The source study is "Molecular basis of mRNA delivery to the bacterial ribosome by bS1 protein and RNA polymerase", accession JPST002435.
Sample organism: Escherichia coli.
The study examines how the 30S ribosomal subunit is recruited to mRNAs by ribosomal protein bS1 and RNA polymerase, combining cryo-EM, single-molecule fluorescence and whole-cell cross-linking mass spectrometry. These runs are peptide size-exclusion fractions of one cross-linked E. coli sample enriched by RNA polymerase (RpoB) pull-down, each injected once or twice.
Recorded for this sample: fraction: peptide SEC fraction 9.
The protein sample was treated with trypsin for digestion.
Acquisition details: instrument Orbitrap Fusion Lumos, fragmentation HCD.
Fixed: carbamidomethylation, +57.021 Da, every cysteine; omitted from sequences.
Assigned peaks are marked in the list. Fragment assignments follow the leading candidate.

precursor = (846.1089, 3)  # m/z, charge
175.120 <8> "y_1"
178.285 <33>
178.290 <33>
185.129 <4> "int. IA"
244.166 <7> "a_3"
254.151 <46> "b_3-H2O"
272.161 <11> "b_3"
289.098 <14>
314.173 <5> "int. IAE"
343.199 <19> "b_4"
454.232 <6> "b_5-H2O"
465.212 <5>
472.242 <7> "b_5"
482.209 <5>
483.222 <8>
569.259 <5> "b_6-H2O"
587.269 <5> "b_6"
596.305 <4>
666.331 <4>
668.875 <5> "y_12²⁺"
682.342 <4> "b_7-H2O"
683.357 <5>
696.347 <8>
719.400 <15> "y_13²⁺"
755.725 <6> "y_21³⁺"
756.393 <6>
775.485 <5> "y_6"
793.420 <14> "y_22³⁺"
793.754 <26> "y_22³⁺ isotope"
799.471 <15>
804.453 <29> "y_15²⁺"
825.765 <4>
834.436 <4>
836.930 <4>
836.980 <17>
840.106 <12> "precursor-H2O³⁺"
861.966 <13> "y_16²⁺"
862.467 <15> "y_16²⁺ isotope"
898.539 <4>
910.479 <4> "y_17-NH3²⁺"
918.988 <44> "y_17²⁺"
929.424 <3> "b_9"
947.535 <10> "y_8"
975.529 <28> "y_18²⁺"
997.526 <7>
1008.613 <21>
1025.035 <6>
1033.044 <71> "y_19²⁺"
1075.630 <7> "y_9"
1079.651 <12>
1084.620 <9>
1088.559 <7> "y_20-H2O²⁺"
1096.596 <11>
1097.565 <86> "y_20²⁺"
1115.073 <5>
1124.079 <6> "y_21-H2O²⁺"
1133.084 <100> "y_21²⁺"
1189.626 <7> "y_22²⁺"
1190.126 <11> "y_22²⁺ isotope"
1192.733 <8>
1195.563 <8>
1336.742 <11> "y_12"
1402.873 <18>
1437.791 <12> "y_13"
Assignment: GTIAEDLNDGLTGGFKGDNFLLIR
How sure: secure
Mods: none; Calculated mass: 2535.2969 Da; Precursor mass error: +3.1 ppm; Explained intensity: 71%; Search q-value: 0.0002; Protein: Sulfite reductase [NADPH] hemoprotein beta-component (cysI, Q8X7U2); Protein positions: 30-53; Organism: Escherichia coli